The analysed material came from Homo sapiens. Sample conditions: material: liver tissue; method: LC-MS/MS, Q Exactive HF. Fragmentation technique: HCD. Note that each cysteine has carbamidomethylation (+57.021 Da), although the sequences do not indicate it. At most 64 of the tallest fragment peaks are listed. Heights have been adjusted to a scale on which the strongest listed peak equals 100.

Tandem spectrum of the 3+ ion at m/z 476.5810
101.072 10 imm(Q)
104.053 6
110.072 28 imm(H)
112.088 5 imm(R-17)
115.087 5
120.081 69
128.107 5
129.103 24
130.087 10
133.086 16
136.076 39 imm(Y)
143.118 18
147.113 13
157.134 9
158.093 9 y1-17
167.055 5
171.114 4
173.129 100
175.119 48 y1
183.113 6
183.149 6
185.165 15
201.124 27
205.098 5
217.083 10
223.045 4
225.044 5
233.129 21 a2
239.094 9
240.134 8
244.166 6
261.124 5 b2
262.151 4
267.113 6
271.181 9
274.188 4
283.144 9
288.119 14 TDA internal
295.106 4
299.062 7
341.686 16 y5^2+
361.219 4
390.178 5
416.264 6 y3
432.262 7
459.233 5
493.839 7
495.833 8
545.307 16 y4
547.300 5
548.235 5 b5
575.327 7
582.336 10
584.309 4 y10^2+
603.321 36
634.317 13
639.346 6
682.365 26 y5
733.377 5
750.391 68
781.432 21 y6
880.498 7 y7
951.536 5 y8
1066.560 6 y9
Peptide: PYTDAVVHEIQR
Chance of being right: 99%
Modifications: none
Formula: C63H98N18O20
Theoretical neutral mass: 1426.7205 Da
Error: +0.5 ppm
Share of listed intensity explained: 32%
Cleavages seen: 9 of 11
Observed mass: 1426.721 Da
Residues whose order the peaks leave open: P1-Y2, I10-Q11